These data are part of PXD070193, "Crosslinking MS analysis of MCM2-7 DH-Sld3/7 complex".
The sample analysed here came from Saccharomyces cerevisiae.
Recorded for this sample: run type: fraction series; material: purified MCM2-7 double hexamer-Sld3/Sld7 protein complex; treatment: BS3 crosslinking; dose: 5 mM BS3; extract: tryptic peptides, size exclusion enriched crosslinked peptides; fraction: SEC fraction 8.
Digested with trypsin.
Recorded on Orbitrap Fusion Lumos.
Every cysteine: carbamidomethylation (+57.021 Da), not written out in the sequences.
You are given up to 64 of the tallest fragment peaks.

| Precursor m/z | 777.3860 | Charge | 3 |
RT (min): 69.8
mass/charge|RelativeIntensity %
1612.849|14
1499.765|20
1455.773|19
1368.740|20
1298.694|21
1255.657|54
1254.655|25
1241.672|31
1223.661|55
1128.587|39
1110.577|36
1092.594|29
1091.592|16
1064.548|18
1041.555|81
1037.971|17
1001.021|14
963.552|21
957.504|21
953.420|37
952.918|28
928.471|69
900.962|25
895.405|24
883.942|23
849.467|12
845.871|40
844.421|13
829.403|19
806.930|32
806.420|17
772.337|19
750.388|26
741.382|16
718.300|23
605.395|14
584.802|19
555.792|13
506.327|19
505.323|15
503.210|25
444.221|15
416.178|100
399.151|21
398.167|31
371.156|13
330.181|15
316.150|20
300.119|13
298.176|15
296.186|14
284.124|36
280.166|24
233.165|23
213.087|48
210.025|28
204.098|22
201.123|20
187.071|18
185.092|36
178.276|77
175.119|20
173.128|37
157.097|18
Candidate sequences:
  ISFLACHVISIGSNIGASSPDAN, confident
Precursor error: -0.5 ppm | Explained intensity: 54% | Backbone bonds with an ion: 12 of 22 | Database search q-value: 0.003 | Organism: Saccharomyces cerevisiae | Measured neutral mass: 2329.136 Da | Cleavage: one end was not made by the enzyme | Residues the ladder does not order: I1-S2, F3-H7, S13-N14, G16-S18, P20-D21, A22-N23
Labelled peaks: y(2) (204.098), y(4) (416.178), y(5) (503.210), y(8) (718.300), b(2) (201.123), b(7) (829.403), b(8) (928.471), b(9) (1041.555), b(10) (1128.587), b(11) (1241.672), b(12) (1298.694), b(14) (1499.765), b(14)^2 (750.388), b(15) (1612.849), b(15)^2 (806.930), y(2)-NH3 (187.071), y(4)-H2O (398.167), y(4)-NH3 (399.151), b(3)-H2O (330.181), b(10)-H2O (1110.577), b(10)-H2O^2 (555.792), b(11)-H2O (1223.661), b(14)-H2O^2 (741.382), a(2) (173.128), int. SP-CO (157.097), int. SP (185.092), int. PD (213.087), int. PDA (284.124), int. SPD (300.119), int. SPDA (371.156)